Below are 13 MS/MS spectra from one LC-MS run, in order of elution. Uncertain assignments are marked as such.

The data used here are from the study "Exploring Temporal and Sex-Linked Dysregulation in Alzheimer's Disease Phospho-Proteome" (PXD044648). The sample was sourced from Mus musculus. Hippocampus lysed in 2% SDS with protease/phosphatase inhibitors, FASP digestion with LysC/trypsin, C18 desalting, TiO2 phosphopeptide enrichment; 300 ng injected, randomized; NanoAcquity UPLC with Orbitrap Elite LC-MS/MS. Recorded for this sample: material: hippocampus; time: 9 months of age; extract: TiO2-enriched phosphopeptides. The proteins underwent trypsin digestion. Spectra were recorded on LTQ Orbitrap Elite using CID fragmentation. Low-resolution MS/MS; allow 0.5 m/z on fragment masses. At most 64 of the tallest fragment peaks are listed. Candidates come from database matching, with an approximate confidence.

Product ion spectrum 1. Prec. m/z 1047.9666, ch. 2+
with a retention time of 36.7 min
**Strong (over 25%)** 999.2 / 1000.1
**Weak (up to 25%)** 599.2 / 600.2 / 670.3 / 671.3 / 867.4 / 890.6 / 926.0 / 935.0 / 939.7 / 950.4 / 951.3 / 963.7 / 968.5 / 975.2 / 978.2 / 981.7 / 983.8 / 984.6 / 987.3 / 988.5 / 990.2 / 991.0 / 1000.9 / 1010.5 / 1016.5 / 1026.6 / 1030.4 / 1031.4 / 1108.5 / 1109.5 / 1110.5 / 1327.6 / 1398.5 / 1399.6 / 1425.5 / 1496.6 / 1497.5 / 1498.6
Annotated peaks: b5 at 599.2; b5 isotope at 600.2; b6 at 670.3; b6 isotope at 671.3; prec-H3PO4++ at 999.2; b10 at 1108.5; b10 isotope at 1109.5; y12-H3PO4 at 1327.6; y13-H3PO4 at 1398.5; y13-H3PO4 isotope at 1399.6; y13 at 1496.6; y13 isotope at 1497.5
Candidate peptides: {"VVREDAPPEDKES[Phospho]ESEAK": 0.50, "VVREDAPPEDKESES[Phospho]EAK": 0.40}
Positional isomers that this scan does not fully resolve.

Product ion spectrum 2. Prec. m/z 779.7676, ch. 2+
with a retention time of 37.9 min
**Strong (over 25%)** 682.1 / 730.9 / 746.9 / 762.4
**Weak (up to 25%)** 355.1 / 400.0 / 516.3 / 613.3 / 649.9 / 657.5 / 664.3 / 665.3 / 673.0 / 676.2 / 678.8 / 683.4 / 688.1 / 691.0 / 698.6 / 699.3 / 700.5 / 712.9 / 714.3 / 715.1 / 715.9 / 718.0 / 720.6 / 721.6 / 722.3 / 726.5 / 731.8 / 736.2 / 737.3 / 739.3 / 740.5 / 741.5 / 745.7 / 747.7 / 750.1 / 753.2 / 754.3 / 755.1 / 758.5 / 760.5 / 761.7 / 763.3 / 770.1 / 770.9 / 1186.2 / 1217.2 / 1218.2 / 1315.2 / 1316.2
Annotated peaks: prec-H3PO4++ at 730.9; b9 at 1186.2
Candidate peptides: {"M[Oxidation]HDSHLS[Phospho]S[Phospho]DEPK": 0.60, "M[Oxidation]HDS[Phospho]HLSS[Phospho]DEPK": 0.10, "M[Oxidation]HDS[Phospho]HLS[Phospho]SDEPK": 0.10}
Positional isomers that this scan does not fully resolve.

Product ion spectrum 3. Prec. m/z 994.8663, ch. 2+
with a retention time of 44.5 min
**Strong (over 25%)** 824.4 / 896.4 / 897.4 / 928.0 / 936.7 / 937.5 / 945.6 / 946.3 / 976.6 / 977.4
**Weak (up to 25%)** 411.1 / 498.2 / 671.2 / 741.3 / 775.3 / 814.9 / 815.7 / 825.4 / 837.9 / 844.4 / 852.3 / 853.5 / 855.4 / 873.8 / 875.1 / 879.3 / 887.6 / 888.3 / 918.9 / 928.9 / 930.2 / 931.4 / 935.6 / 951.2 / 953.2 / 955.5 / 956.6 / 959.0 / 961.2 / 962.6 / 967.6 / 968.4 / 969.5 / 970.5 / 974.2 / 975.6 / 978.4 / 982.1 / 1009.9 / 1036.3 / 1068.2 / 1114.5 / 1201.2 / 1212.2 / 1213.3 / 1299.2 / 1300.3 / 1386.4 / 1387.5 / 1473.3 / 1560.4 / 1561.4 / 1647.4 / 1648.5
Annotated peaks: b4-H2O at 411.1; b5-H2O at 498.2; y5 at 671.2; y15-H3PO4++ at 775.3; y15++ at 824.4; y7-H3PO4 at 855.4; y16++ at 873.8; y17++ at 930.2; prec-H3PO4++ at 945.6; y7 at 953.2; y8-H3PO4 at 970.5; b11 at 1036.3; y8 at 1068.2; y10-H3PO4 at 1114.5; y11-H3PO4 at 1201.2; y10 at 1212.2; y10 isotope at 1213.3; y11 at 1299.2; y12 at 1386.4; y13 at 1473.3; y14 at 1560.4; y14 isotope at 1561.4; y15 at 1647.4
Candidate peptides: {"ELVSSSSSGSDS[Phospho]DS[Phospho]EVEK": 0.80, "ELVSSSSS[Phospho]GSDSDS[Phospho]EVEK": 0.05}
Positional isomers that this scan does not fully resolve.

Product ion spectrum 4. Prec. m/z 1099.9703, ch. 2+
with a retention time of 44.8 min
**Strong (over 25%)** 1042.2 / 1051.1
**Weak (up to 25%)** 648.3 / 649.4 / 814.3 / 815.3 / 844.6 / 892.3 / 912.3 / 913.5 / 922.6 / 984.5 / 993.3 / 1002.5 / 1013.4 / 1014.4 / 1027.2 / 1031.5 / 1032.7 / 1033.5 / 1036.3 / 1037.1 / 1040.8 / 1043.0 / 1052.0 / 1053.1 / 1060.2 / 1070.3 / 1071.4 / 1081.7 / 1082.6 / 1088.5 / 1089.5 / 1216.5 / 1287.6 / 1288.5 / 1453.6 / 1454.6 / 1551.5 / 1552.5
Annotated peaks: y6 at 648.3; y6 isotope at 649.4; b7-H3PO4 at 814.3; b7-H3PO4 isotope at 815.3; b7 at 912.3; b7 isotope at 913.5; y18-H3PO4++ at 922.6; b10-H3PO4 at 1013.4; b10-H3PO4 isotope at 1014.4; prec-H3PO4++ at 1051.1; y10 at 1088.5; y10 isotope at 1089.5; y13 at 1287.6; y13 isotope at 1288.5; b14-H3PO4 at 1453.6; b14-H3PO4 isotope at 1454.6; b14 at 1551.5; b14 isotope at 1552.5
Candidate peptides: {"WASS[Phospho]REDAGAPVEDSQGQTK": 0.45, "WAS[Phospho]SREDAGAPVEDSQGQTK": 0.45}
Positional isomers that this scan does not fully resolve.

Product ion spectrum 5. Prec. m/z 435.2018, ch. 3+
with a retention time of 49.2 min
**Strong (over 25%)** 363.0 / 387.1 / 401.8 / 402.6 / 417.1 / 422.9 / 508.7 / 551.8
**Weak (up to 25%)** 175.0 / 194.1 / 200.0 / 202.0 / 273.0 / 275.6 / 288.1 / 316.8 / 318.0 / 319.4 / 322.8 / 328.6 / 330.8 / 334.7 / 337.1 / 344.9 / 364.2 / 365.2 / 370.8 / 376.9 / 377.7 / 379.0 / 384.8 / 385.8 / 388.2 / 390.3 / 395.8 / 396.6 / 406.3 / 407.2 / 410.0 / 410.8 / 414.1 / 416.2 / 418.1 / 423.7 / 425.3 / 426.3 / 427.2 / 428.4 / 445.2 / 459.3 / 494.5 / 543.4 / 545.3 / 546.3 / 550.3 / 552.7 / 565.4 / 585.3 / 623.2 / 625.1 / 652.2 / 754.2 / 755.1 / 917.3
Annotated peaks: y1 at 175.0; b2 at 200.0; y4++ at 275.6; y2 at 288.1; b6-H3PO4++ at 328.6; b6++ at 377.7; y3 at 387.1; y3 isotope at 388.2; b7-H3PO4++ at 410.0; b7++ at 459.3; b8++ at 508.7; y4 at 550.3; b9++ at 565.4; b5 at 625.1; b6 at 754.2; b6 isotope at 755.1; b7 at 917.3
Candidate peptides: {"KAS[Phospho]EEEYVIR": 0.99}

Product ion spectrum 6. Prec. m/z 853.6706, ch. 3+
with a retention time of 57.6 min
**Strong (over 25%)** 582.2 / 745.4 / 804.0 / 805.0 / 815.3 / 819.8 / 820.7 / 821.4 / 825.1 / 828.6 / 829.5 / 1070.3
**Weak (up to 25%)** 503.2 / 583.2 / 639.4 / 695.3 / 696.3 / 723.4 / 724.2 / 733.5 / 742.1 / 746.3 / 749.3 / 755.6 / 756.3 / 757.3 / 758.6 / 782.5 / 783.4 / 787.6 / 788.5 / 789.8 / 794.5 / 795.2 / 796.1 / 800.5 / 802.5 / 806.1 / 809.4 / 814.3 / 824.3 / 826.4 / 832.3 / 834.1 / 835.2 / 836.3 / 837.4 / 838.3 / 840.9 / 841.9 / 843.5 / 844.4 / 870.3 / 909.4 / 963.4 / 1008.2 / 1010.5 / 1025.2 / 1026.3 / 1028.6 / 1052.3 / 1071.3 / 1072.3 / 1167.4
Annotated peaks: y5 at 503.2; y7 at 723.4; b6 at 742.1; y13++ at 745.4; b13++ at 789.8; y15-H3PO4++ at 804.0; y14++ at 809.4; prec-H3PO4+++ at 820.7; y21+++ at 825.1; b7-NH3 at 838.3; y16++ at 909.4; y9-H2O at 963.4; y18++ at 1010.5; b9-H2O at 1052.3; b9 at 1070.3; b9 isotope at 1071.3; b10 at 1167.4
Candidate peptides: {"SRS[Phospho]ESDLSQPES[Phospho]DEEGYALSGR": 0.40, "SRSES[Phospho]DLSQPES[Phospho]DEEGYALSGR": 0.15, "S[Phospho]RSESDLSQPES[Phospho]DEEGYALSGR": 0.15, "SRS[Phospho]ESDLSQPESDEEGYALS[Phospho]GR": 0.15}
Positional isomers that this scan does not fully resolve.

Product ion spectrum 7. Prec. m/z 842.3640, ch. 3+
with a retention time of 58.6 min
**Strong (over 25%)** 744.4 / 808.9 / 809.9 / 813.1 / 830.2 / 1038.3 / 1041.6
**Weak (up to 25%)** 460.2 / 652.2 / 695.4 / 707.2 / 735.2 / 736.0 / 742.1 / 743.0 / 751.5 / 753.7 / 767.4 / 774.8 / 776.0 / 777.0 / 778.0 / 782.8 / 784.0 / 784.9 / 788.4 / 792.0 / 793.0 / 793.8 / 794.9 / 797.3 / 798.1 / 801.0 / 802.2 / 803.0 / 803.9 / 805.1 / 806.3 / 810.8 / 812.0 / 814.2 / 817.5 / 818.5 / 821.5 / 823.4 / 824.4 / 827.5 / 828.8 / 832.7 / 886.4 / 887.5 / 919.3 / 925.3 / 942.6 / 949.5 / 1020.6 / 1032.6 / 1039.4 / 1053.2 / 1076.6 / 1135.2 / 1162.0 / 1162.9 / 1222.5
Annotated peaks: y12++ at 652.2; y14++ at 744.4; y15++ at 801.0; b16++ at 817.5; b9 at 925.3; y18++ at 949.5; b10 at 1038.3; b10 isotope at 1039.4; y20++ at 1041.6; b12 at 1222.5
Candidate peptides: {"DQEAPSPEALPSPGQESPDGPS[Phospho]PR": 0.45, "DQEAPSPEALPSPGQES[Phospho]PDGPSPR": 0.40}
Positional isomers that this scan does not fully resolve.

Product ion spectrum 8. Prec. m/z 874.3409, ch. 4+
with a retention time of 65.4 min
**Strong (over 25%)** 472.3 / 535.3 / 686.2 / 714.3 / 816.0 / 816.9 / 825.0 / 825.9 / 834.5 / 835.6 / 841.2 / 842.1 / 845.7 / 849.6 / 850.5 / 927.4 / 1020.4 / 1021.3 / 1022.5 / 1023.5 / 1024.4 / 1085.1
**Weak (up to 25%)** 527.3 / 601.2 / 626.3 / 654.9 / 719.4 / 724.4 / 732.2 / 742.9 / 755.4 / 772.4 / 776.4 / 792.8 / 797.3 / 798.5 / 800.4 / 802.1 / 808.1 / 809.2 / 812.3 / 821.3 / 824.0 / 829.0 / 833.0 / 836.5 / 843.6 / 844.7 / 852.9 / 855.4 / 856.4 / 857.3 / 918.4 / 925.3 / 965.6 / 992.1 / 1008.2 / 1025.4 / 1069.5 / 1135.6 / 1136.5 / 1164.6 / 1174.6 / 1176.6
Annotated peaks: y4 at 472.3; y5 at 601.2; y6 at 714.3; b7 at 724.4; b16-H3PO4++ at 772.4; b9-H3PO4 or b16-H2O++ at 812.3; b16++ at 821.3; y13++ at 834.5; y7 at 843.6; b10-H3PO4 at 925.3; y15++ at 927.4; y16++ at 992.1; y17++ at 1020.4; b10 at 1023.5; b10 isotope at 1024.4; y9 at 1069.5; y18++ at 1085.1; y19++ at 1135.6; b22-H3PO4++ at 1164.6
Candidate peptides: {"GSAES[Phospho]PDEGITTTEGEGEC[Carbamidomethyl]EQT[Phospho]PEELEPVEK": 0.75, "GS[Phospho]AESPDEGITTTEGEGEC[Carbamidomethyl]EQT[Phospho]PEELEPVEK": 0.15}
Positional isomers that this scan does not fully resolve.

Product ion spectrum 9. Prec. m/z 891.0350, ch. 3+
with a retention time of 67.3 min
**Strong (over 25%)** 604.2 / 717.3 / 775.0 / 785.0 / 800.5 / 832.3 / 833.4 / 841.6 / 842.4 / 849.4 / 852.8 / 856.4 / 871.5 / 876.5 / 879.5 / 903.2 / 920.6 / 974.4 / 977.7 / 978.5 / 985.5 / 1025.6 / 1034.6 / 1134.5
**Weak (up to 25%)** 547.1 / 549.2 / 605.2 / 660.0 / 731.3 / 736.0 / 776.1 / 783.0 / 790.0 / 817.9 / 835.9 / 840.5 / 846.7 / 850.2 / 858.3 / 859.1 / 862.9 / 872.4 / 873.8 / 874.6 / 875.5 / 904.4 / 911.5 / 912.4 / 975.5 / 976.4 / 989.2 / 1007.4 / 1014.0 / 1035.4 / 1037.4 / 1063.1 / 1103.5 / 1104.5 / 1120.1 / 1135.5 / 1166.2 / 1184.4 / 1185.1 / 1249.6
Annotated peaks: y4 at 547.1; y5 at 604.2; y5 isotope at 605.2; y6 at 717.3; b14-H3PO4++ at 736.0; b14++ at 785.0; b15-H3PO4++ at 800.5; y15++ at 817.9; y7 at 832.3; b16-H3PO4++ at 835.9; b15++ at 849.4; b17-H3PO4++ at 871.5; y8 at 903.2; y8 isotope at 904.4; y9 at 974.4; y9 isotope at 975.5; b18++ at 977.7; b19-H3PO4++ at 985.5; b20-H3PO4++ at 1014.0; b19++ at 1034.6; b9 at 1037.4; b20++ at 1063.1; y10 at 1103.5; y10 isotope at 1104.5; b21++ at 1120.1; b22++ at 1184.4
Candidate peptides: {"RSAS[Phospho]PDDDLGSSNWEAADLGNEER": 0.80, "RS[Phospho]ASPDDDLGSSNWEAADLGNEER": 0.20}
Positional isomers that this scan does not fully resolve.

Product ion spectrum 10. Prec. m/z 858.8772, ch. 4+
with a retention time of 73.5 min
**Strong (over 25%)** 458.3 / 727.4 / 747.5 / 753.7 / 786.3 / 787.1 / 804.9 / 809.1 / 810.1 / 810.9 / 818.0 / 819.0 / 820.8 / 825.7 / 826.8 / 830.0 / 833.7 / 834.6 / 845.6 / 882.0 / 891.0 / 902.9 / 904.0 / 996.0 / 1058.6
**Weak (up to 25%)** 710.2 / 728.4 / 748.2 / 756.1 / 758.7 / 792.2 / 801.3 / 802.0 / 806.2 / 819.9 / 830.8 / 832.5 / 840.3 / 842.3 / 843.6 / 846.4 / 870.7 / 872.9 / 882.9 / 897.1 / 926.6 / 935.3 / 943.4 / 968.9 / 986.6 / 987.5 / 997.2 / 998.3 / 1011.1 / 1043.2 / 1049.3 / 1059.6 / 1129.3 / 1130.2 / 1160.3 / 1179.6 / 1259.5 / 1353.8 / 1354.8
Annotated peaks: y6 at 727.4; y6 isotope at 728.4; b14-H3PO4++ at 756.1; b14++ at 804.9; prec-H3PO4++++ at 834.6; b16-H2O++ at 882.0; b16++ at 891.0; y8 at 943.4; b18++ at 996.0; y9 at 1058.6; y9 isotope at 1059.6; b25++ at 1353.8
Candidate peptides: {"LDGETAS[Phospho]DSES[Phospho]RAETAPLPTSVDDTPEVLNR": 0.20, "LDGETAS[Phospho]DS[Phospho]ESRAETAPLPTSVDDTPEVLNR": 0.15, "LDGET[Phospho]ASDSES[Phospho]RAETAPLPTSVDDTPEVLNR": 0.10, "LDGETASDS[Phospho]ES[Phospho]RAETAPLPTSVDDTPEVLNR": 0.10}
Positional isomers that this scan does not fully resolve.

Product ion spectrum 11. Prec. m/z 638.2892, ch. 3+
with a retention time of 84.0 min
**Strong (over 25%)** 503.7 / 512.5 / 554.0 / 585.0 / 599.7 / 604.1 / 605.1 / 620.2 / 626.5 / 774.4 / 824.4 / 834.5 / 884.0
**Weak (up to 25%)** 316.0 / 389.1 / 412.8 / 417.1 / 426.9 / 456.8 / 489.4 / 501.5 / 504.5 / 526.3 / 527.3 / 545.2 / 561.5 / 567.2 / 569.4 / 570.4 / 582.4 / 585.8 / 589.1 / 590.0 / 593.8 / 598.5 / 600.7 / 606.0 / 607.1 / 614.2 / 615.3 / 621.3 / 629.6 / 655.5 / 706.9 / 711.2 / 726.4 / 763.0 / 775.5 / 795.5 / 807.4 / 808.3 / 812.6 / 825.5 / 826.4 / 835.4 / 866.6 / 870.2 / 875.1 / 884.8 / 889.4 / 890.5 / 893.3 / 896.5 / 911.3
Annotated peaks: y4 at 489.4; b9-H2O++ at 503.7; y10++ at 545.2; b10++ at 570.4; y5 at 604.1; b12++ at 655.5; b6 at 711.2; b7-H3PO4 at 726.4; y7 at 774.4; y7 isotope at 775.5; b7 at 824.4; b7 isotope at 825.5; b15++ at 834.5; b16++ at 884.0; y8 at 889.4; y8 isotope at 890.5; b8 at 911.3
Candidate peptides: {"NS[Phospho]DSNLLSLDGLDNEVK": 0.50, "NSDS[Phospho]NLLSLDGLDNEVK": 0.45}
Positional isomers that this scan does not fully resolve.

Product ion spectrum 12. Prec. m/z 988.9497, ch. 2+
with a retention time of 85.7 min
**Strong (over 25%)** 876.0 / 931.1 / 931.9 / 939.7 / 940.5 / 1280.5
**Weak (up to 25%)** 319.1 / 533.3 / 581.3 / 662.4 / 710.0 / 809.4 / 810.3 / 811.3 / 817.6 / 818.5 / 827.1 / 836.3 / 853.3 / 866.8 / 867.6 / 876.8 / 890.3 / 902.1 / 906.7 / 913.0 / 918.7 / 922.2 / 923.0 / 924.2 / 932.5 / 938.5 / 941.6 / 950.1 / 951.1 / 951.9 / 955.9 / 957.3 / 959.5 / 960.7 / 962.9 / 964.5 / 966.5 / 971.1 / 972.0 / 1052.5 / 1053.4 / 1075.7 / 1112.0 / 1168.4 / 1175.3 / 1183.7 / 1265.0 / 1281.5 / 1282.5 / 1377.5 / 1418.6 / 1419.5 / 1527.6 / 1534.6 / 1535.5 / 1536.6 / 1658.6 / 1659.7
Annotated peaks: y3 at 319.1; y5 at 533.3; y6 at 662.4; y7 at 809.4; y7 isotope at 810.3; y15++ at 876.0; y16++ at 932.5; y8 at 938.5; prec-H3PO4++ at 939.7; y9 at 1052.5; y9 isotope at 1053.4; b10 at 1168.4; y10 at 1183.7; y11 at 1280.5; y11 isotope at 1281.5; b13-H2O at 1527.6; y13 at 1534.6; y13 isotope at 1535.5; b14 at 1658.6; b14 isotope at 1659.7
Candidate peptides: {"LISESS[Phospho]PMNEFETLTAK": 0.70, "LISES[Phospho]SPMNEFETLTAK": 0.25}
Positional isomers that this scan does not fully resolve.

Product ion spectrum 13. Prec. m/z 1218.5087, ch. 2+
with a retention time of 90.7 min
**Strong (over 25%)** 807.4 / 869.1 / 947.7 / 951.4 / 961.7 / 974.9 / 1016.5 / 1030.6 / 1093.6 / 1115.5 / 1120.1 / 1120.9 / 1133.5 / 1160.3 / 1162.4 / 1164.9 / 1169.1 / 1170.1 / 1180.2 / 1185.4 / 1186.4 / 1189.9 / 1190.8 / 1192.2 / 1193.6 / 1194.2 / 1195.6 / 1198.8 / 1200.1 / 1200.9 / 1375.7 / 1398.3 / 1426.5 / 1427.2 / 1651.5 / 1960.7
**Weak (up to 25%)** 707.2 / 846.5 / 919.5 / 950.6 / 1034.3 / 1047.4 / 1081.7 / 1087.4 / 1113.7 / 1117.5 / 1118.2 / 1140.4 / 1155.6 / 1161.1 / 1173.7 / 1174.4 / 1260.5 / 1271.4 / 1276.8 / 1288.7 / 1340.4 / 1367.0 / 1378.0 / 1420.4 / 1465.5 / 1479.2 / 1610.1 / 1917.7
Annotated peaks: y16++ at 974.9; y8 at 1016.5; y9-H3PO4 at 1047.4; y10-H3PO4 or y20++ at 1162.4; prec-H3PO4++ at 1169.1; y10 at 1260.5; y11 at 1375.7; b13 at 1420.4; y13 at 1651.5; b17 at 1960.7
Candidate peptides: {"[Acetyl]-ASGDDSPIFEDDES[Phospho]PLYSLEK": 0.60, "[Acetyl]-ASGDDSPIFEDDESPLY[Phospho]SLEK": 0.10, "HQQESDFSGAYS[Phospho]DADLHRHR": 0.10}